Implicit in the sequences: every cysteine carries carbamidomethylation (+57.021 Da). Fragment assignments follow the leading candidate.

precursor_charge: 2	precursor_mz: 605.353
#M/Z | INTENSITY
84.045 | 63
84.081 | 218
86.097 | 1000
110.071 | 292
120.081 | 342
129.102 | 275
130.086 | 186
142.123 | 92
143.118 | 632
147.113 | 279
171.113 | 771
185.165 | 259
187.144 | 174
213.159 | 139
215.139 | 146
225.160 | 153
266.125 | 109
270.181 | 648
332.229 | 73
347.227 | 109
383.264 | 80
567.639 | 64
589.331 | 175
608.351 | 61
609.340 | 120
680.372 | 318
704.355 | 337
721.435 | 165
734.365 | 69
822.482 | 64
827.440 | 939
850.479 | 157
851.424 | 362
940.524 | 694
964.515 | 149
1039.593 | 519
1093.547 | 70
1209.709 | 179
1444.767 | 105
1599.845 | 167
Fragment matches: 147.11 is y1 +K; 332.23 is y3 +GK; 609.34 is y5 +NY; 680.37 is y6 +A; 827.44 is y7 +F; 940.52 is y8 +L; 1039.59 is y9 +V; 171.11 is b2 +AV; 270.18 is b3 +V; 383.26 is b4 +L; 129.10 is y1-18; 130.09 is y1-17; 143.12 is a2; 185.17 is internal VL-28; 213.16 is internal VL; 84.08 is K-17 immonium; 86.10 is L/I immonium; 120.08 is F immonium
Leading candidate: AVVLFANYGKK
Conf.: 0.99
Modifications: none
Formula: C58H92N14O14
Calculated mass: 1208.6917 Da
Matched intensity: 70%
Cleavages seen: 7 of 10
From protein: TIR domain-containing protein (NEMVEDRAFT_v1g243976, A7SAI7)
Organism: Nematostella vectensis
Order not shown by the fragments: A1-V2, N7-Y8, G9-K10

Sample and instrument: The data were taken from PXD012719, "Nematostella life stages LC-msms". This one is from Nematostella vectensis. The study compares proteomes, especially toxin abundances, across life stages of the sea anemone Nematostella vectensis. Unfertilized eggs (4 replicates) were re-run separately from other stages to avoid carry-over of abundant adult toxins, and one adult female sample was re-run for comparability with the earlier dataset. Proteolytic enzyme: trypsin. The spectra were recorded on Q Exactive. Fragment m/z values are singly charged equivalents where a charge could be assigned, and as recorded otherwise.